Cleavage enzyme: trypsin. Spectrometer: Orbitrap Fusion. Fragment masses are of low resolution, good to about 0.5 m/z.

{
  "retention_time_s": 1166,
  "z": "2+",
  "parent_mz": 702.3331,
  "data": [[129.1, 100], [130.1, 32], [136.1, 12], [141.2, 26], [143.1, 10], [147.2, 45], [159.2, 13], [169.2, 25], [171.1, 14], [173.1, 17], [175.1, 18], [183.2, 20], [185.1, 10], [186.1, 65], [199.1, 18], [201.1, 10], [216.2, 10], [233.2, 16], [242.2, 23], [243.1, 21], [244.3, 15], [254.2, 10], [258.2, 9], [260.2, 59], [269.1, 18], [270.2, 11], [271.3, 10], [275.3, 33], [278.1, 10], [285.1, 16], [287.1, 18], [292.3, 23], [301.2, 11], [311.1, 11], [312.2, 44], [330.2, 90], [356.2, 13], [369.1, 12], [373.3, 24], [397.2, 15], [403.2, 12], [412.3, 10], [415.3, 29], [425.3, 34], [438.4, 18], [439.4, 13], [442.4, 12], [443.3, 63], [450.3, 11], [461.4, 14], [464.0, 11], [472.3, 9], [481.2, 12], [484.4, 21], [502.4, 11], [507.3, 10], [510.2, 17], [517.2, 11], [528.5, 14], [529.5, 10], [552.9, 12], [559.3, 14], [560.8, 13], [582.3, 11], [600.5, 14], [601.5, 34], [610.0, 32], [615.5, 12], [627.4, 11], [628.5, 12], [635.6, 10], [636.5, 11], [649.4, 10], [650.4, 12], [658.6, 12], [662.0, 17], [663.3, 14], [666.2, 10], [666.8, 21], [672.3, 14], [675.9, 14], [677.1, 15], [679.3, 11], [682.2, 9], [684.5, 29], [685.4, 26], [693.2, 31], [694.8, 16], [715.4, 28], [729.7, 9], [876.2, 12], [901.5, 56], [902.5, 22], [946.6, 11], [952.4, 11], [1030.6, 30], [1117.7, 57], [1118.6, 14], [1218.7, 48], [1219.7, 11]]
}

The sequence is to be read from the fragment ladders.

The precursor's neutral mass is 1402.652 Da, given m/z 702.3331 and charge 2+.

y series from the C-terminal end, starting value H2O + H+ (19.018):
y1 147.2: +128.2 = K/Q
y2 275.3: +128.1 = K/Q
y3 438.4: +163.1 = Y
y4 601.5: +163.1 = Y
y5 715.4: +113.9 = N
y6 901.5: +186.1 = W
y7 1030.6: +129.1 = E
y8 1117.7: +87.1 = S
y9 1218.7: +101.0 = T
Gap from the last y ion to MH+: 185.0 = a mass that would fit A + N, or G + K/Q

The b series is read from the N-terminus and starts from a proton (1.007):
b2 186.1: +185.1 = a mass that would fit A + N, or G + K/Q
b3 287.1: +101.0 = T

Sequence with mass gaps: [gap 185.1]TSEWNYY(K/Q)(K/Q).

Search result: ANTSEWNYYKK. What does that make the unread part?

185.1 = AN (calculated 185.080)
Calculated mass 1402.652 Da; observed 1402.652 Da.

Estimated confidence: 0.99
Assignments: 129.1 -> y1-H2O, 186.1 -> b2, 1117.7 -> y8, 901.5 -> y6, 1218.7 -> y9, 147.2 -> y1, 601.5 -> y4, 275.3 -> y2, 610.0 -> y9 2+, 693.2 -> parent-H2O 2+, 1030.6 -> y7, 715.4 -> y5, 169.2 -> b2-NH3, 902.5 -> y6 M+1, 438.4 -> y3, 287.1 -> b3, 269.1 -> b3-H2O, 672.3 -> b6-NH3, 1118.6 -> y8 M+1, 159.2 -> imm(W), 356.2 -> b4-H2O, 136.1 -> imm(Y), 1219.7 -> y9 M+1